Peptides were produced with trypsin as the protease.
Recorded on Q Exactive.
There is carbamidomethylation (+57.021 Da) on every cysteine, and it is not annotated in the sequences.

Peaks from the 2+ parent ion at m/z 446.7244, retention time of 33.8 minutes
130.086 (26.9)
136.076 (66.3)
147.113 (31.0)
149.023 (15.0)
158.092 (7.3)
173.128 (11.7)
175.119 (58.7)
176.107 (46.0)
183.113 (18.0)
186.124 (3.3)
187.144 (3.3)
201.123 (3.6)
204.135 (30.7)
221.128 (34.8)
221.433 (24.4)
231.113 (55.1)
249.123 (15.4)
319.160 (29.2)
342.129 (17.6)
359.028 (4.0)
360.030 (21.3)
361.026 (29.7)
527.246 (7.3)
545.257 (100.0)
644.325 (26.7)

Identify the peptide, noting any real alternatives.
FTVPEN[Deamidated]GK
Probability: 0.99

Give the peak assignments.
[(130.09, "y1-17"), (147.11, "y1"), (173.13, "internal TV-28"), (183.11, "internal TV-18"), (186.12, "y2-18"), (201.12, "internal TV"), (204.14, "y2"), (221.13, "a2"), (231.11, "b2-18"), (249.12, "b2"), (319.16, "y3"), (342.13, "internal PEN[Deamidated]"), (527.25, "y5-18"), (545.26, "y5"), (644.33, "y6")]

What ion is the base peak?
The m/z 545.257 peak is y5, meaning the last 5 residues (PENGK), charge 1+.

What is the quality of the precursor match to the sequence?
The error is +0.5 ppm, given a calculated m/z of 446.7242.

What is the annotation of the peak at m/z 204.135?
For m/z 204.135, the assignment is y2: the last 2 residues (GK), charge 1+.